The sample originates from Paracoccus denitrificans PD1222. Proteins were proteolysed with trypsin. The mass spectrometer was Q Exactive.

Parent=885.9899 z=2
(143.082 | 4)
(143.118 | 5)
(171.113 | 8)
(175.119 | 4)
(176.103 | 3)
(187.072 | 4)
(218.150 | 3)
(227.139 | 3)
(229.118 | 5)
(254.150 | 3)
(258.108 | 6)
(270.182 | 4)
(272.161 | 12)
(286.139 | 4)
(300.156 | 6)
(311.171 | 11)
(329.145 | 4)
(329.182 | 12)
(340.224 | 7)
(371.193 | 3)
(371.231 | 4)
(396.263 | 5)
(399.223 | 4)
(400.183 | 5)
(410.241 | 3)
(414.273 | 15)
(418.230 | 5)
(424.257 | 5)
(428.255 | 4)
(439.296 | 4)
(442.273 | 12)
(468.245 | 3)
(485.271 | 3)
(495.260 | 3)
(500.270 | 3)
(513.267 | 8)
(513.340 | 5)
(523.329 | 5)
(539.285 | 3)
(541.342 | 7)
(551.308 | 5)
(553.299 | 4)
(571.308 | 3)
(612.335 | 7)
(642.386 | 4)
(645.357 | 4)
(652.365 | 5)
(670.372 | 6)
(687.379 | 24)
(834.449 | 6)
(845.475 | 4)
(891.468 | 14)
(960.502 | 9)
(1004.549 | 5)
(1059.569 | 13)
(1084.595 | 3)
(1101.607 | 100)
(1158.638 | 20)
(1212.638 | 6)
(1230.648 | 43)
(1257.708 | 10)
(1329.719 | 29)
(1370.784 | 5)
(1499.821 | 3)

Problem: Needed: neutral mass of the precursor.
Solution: Neutral mass: 1769.965 Da; formula: (m/z − 1.00728) × 2.

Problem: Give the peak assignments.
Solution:
* 175.119 = y1+ +R
* 687.379 = y6+
* 834.449 = y7+ +F
* 891.468 = y8+ +G
* 1004.549 = y9+ +L
* 1101.607 = y10+ +P
* 551.308 = y10++
* 1230.648 = y11+ +E
* 1329.719 = y12+ +V
* 1499.821 = y14+ +GL
* 171.113 = b2+ +GL
* 272.161 = b3+ +T
* 329.182 = b4+ +G
* 670.372 = b7+ +LVE
* 1084.595 = b11+
* 1212.638 = y11-H2O+
* 254.150 = b3-H2O+
* 311.171 = b4-H2O+
* 424.257 = b5-H2O+
* 523.329 = b6-H2O+
* 652.365 = b7-H2O+
* 143.118 = a2+
* 642.386 = a7+
* 229.118 = internal-VE
* 270.182 = internal-GLV
* 371.231 = internal-TGLV
* 399.223 = internal-GLVE
* 400.183 = internal-PQSS
* 513.267 = internal-PQSSL

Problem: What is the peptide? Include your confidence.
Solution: GLTGLVEPLGFPQSSLR [0.99]

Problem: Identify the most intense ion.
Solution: The peak at m/z 1101.607 is assigned to y10+, which represents the last 10 residues (PLGFPQSSLR), charge 1+.